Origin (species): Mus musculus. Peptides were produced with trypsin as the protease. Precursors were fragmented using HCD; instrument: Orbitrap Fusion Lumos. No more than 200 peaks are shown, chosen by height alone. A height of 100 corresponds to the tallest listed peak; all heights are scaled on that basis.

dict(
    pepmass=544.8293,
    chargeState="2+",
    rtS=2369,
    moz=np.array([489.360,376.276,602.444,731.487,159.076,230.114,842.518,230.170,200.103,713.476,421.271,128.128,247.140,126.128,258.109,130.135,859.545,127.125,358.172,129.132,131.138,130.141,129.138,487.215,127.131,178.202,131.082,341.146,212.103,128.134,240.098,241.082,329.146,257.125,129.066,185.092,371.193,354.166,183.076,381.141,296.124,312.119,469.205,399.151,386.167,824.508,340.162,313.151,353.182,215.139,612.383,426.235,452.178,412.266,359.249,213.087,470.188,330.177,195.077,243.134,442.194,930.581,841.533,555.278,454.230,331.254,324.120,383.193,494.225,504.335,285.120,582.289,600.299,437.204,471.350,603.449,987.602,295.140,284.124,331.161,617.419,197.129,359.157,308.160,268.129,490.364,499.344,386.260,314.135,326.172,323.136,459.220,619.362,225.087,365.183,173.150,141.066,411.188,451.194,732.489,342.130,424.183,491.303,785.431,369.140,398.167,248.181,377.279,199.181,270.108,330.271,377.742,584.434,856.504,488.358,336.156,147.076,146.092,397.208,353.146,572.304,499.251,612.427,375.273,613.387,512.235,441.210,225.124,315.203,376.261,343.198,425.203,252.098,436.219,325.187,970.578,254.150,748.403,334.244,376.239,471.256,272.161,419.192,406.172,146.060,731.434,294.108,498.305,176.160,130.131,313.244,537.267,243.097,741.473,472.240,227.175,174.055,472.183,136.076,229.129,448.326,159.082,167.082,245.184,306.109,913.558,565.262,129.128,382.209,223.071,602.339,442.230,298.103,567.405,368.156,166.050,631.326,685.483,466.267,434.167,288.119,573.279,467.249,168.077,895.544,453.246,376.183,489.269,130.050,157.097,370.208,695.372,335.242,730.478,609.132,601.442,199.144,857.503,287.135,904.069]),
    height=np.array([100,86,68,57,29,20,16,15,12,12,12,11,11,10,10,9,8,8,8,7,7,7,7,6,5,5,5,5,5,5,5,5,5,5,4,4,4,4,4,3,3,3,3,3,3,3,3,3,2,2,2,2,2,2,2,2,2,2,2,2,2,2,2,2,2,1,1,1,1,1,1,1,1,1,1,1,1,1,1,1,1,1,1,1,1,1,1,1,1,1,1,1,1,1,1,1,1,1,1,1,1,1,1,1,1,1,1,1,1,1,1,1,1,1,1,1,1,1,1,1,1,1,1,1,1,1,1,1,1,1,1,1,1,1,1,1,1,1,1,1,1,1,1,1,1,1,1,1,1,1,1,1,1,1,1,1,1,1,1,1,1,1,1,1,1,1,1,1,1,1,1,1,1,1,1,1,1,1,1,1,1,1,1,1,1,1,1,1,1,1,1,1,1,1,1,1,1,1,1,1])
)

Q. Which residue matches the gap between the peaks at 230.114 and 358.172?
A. Peak-to-peak difference 128.058; matches glutamine (Q), residue mass 128.059.

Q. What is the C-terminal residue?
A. It is lysine (K).

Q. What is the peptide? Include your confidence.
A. TGAQELLK(tmt) - very strong, 99%

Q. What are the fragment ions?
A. {"126.128": "reporter ion", "127.125": "reporter ion", "127.131": "reporter ion", "128.128": "reporter ion", "128.134": "reporter ion", "129.066": "int. GA", "129.128": "reporter ion", "129.132": "reporter ion", "129.138": "reporter ion", "130.131": "reporter ion", "130.135": "reporter ion", "130.141": "reporter ion", "131.138": "reporter ion", "141.066": "b2-H2O", "159.076": "b2", "199.181": "int. LL-CO", "200.103": "int. AQ", "212.103": "b3-H2O", "215.139": "int. EL-CO", "225.124": "int. EL-H2O", "227.175": "int. LL", "230.114": "b3", "230.170": "intact tag", "240.098": "int. QE-H2O", "243.134": "int. EL", "257.125": "int. GAQ", "258.109": "int. QE", "329.146": "int. AQE", "330.177": "a4", "340.162": "b4-H2O", "341.146": "b4-NH3", "353.182": "int. QEL-H2O", "358.172": "b4", "359.249": "y1-NH3", "371.193": "int. QEL", "376.276": "y1", "377.279": "y1 M+1", "386.167": "int. GAQE", "421.271": "y5-H2O++", "442.230": "int. AQEL", "459.220": "a5", "469.205": "b5-H2O", "470.188": "b5-NH3", "471.350": "y2-H2O", "487.215": "b5", "489.360": "y2", "490.364": "y2 M+1", "572.304": "a6", "582.289": "b6-H2O", "584.434": "y3-H2O", "600.299": "b6", "602.444": "y3", "603.449": "y3 M+1", "695.372": "b7-H2O", "713.476": "y4-H2O", "731.487": "y4", "732.489": "y4 M+1", "841.533": "y5-H2O", "842.518": "y5-NH3", "859.545": "y5", "913.558": "y6-NH3", "930.581": "y6", "970.578": "y7-NH3", "987.602": "y7"}

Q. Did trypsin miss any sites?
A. Missed sites: 0.

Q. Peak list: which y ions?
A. y1, y2, y3, y4, y5, y6 and y7.

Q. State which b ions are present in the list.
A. b2, b3, b4, b5 and b6.

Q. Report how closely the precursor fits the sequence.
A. Compared with the calculated m/z (544.8293), the error amounts to 0.0 ppm.